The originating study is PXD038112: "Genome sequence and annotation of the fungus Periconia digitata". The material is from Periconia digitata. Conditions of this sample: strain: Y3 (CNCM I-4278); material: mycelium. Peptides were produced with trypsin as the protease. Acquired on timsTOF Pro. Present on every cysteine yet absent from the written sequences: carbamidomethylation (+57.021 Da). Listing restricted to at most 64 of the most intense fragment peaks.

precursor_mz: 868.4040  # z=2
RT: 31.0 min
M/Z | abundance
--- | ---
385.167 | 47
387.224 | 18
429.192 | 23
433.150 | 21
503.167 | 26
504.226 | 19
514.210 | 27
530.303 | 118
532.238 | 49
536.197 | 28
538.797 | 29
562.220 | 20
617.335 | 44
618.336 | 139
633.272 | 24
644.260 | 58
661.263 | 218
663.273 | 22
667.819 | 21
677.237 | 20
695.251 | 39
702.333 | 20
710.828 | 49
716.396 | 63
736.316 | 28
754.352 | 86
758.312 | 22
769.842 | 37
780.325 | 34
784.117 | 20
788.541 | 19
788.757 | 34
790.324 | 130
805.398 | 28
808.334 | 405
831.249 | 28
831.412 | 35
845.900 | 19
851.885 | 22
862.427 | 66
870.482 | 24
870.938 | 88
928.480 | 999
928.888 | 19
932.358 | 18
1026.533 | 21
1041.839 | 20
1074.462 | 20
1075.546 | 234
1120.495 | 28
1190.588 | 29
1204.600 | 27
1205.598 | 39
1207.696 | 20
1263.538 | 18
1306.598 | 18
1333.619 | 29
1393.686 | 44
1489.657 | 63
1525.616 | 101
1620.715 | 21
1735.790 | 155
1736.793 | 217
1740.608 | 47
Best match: DISSEEFPDVSGNAIR
Reliability: 99%
Chemical formula: C73H114N20O29 | Calculated mass: 1734.8061 Da | Mass error: -7.3 ppm | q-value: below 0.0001 | Source protein: N,N-dimethylformamidase beta subunit-like C-terminal domain-containing protein (PDIGIT_LOCUS2369, A0A9W4U5D7) | Location: 265-280 | Species: Periconia digitata | Neutral mass: 1734.793 Da | Stretches of unproven order: D1-I2, P8-D9, N13-R16
Fragment ions:
928.480,y9
808.334,b7
1075.546,y10
661.263,b6
790.324,b7-H2O
530.303,y5
754.352,y14^2
716.396,y7
710.828,y13^2
385.167,b4-H2O
617.335,y6
1205.598,y11 M+1
1333.619,y12
1204.600,y11
514.210,b5-H2O
633.272,a6
702.333,y13-NH3^2
1263.538,b12